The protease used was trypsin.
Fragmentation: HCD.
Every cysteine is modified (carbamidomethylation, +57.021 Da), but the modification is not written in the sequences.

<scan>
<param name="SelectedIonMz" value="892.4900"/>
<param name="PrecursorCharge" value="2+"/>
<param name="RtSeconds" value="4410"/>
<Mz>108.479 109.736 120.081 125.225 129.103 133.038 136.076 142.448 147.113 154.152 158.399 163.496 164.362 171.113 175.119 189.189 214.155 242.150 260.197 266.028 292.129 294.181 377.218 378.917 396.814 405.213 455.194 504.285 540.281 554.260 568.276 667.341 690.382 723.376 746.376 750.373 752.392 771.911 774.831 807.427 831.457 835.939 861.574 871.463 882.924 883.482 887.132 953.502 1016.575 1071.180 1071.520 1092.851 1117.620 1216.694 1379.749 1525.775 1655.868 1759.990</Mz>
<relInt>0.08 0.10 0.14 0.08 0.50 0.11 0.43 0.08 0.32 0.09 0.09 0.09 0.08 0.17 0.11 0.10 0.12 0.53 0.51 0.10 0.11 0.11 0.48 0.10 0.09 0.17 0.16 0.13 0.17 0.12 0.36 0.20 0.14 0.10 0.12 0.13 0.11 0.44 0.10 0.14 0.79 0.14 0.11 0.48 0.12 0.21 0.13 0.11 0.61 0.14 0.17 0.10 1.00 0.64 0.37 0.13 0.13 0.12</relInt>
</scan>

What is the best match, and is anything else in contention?
LGAYYVTGKGGLTQDLK, 90%

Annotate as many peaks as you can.
y1 +K (147.113), y2 +L (260.197), y8 (831.457), y10 +GK (1016.575), y11 +T (1117.620), y12 +V (1216.694), y13 +Y (1379.749), y13^2 (690.382), y14^2 +Y (771.911), y15^2 +A (807.427), y16^2 +G (835.939), b2 +LG (171.113), b3 +A (242.150), b4 +Y (405.213), b5 +Y (568.276), b6 +V (667.341), b9 +TGK (953.502), y1-18 (129.103), y14-17 (1525.775), b7-18 (750.373), a3 (214.155), a4 (377.218), a5 (540.281), p-18^2 (883.482), internal GAY (292.129), internal GAYY (455.194), imm. Y (136.076)

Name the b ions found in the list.
b2, b3, b4, b5, b6 and b9.

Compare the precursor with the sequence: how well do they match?
Theoretical m/z = 892.4831, thus error = +7.8 ppm.